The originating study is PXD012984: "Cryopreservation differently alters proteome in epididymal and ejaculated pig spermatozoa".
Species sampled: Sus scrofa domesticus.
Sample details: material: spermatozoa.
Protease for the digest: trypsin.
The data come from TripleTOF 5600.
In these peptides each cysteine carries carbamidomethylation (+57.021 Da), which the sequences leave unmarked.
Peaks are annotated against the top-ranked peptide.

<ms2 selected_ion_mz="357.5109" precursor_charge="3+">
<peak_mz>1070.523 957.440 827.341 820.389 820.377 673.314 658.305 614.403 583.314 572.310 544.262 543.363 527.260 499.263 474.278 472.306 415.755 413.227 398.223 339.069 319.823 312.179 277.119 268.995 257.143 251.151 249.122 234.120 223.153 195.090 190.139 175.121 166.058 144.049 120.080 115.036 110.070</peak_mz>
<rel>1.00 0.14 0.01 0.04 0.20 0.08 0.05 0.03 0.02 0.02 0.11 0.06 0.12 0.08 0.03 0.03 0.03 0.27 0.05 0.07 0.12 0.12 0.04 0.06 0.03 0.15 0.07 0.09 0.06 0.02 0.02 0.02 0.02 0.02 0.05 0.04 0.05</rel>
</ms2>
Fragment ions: y1+ +R = 175.12, y2+ +H = 312.18, y3+ +T = 413.23, y4+ +M = 544.26, y5+ +E = 673.31, y6+ +F = 820.38, y7+ +H = 957.44, b2+ +LH = 251.15, b3+ +F = 398.22, b4+ +E = 527.26, b5+ +M = 658.31, a2+ = 223.15, precursor+ = 1070.52, FE-CO internal = 249.12, FE internal = 277.12, Imm-H = 110.07, Imm-F = 120.08
Candidates, best first:
  LHFEMTHR - confident
Mods: none
Theoretical neutral mass: 1069.5127 Da
Mass error: -1.7 ppm
Cleavages seen: 7 of 7
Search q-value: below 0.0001
Precursor neutral mass: 1069.511 Da
Stretches of unproven order: none